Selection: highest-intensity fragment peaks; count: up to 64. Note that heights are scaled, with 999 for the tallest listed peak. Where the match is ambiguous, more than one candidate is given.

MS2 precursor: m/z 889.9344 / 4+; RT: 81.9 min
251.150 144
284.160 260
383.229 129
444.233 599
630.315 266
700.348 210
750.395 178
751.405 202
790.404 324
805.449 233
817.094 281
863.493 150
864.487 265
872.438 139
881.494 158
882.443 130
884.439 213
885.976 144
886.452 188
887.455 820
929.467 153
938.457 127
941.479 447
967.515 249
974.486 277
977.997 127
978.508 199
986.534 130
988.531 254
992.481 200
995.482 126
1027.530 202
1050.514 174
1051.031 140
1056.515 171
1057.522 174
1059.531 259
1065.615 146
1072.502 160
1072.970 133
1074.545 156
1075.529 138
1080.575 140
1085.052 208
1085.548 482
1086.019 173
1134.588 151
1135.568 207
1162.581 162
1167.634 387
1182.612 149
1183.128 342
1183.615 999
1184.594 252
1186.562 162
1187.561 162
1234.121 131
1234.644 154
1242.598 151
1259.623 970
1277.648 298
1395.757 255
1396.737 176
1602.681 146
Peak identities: internal SPV (284.16), internal SPVV (383.23), y9++ (444.23), y13++ (630.32), b7 (700.35), y8 (790.40), b9 (884.44), y9 (887.46), y10 (974.49), b11 (1056.52), y11-H2O (1057.52), y11 (1075.53), y12 (1162.58), y13-NH3 (1242.60), y13 (1259.62), b17 (1602.68)
First choice: VGLVEDSPSTAGDGDDSPVVSLTVPSTSPPSSSGLSR
Confidence in the match: good, 90%
Chemical formula: C148H242N40O61
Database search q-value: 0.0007
Protein: Phosphofurin acidic cluster sorting protein 1 (Pacs1, Q8K212)
Position in protein: 752-788
Taxon: Mus musculus
Observed mass: 3555.708 Da

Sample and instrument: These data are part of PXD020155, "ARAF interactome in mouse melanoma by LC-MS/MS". The sample originates from Mus musculus. Sample conditions: strain: NRAS-mutated mouse melanoma cells; material: cultured melanoma cells; medium: HAM F-12 with 10% fetal bovine serum; extract: anti-ARAF immunoprecipitation, on-bead tryptic digest. The peptides result from digestion with trypsin. Mass spectrometer: Q Exactive HF-X. Fragmentation method: HCD.